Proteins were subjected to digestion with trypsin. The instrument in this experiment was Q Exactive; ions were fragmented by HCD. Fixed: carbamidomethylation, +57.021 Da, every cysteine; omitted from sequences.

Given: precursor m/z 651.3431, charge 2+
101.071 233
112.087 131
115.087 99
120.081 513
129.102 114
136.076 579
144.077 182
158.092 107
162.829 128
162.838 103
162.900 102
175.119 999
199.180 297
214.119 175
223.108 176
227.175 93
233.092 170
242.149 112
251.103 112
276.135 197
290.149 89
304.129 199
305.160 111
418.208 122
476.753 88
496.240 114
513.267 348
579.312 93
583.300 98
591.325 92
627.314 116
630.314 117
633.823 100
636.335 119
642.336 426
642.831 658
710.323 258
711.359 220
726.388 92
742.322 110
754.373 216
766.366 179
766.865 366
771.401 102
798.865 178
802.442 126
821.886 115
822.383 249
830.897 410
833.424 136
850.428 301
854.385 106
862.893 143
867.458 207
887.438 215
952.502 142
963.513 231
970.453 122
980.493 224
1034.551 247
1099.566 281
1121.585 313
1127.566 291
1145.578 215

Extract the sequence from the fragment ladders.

Taking the precursor at m/z 651.3431 with its charge of 2+, we get a neutral mass of 1300.672 Da.

We read the y series from the C-terminus, starting from water plus a proton (19.018):
y1 175.119: +156.101 = R
y(n) 583.300: +408.181 = an open gap
y(n) 711.359: +128.059 = Q
y(n) 867.458: +156.099 = R
Between the last y ion and the whole peptide (MH+): 434.22 = an open gap

From a start of one proton (1.007), the b ions read from the N-terminal end:
b2 251.103: +250.096 = possibly S + Y (order not shown)
b(n) 591.325: +340.222 = an open gap
b(n) 833.424: +242.099 = possibly N + Q (order not shown)
b(n) 980.493: +147.069 = F
b(n) 1127.566: +147.073 = F
Going from the last b ion to the whole peptide (MH+ minus water): 156.10 = R

Between the cleavages of b 251.103 and y 867.458, by the precursor mass: 184.13 = possibly A + L/I (order not shown)
Between the cleavages of b 833.424 and y 583.300, by the precursor mass: 114.04 = N

Partial sequence: {250.096}{184.13}RQNFFR.

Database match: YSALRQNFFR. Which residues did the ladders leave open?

250.096: YS, 250.095 by calculation
184.13: AL, 184.121 by calculation
Whole peptide: calculated 1300.668 Da, measured 1300.672.

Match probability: 99%
Peak assignments: 175.119 [y(1)]; 642.831 [precursor-17^2+]; 136.076 [immonium Y]; 120.081 [immonium F]; 642.336 [precursor-18^2+]; 1121.585 [y(9)-17]; 850.428 [y(6)-17]; 1127.566 [b(9)]; 1099.566 [a(9)]; 1034.551 [y(8)-17]; 101.071 [immonium Q]; 963.513 [y(7)-17]; 980.493 [b(8)]; 711.359 [y(5)]; 867.458 [y(6)]; 304.129 [b(3)-18]; 223.108 [a(2)]; 233.092 [b(2)-18]; 952.502 [a(8)]; 833.424 [b(7)]; 112.087 [immonium R-17]; 251.103 [b(2)]; 305.160 [y(2)-17]; 158.092 [y(1)-17]; 583.300 [y(4)]; 591.325 [b(5)]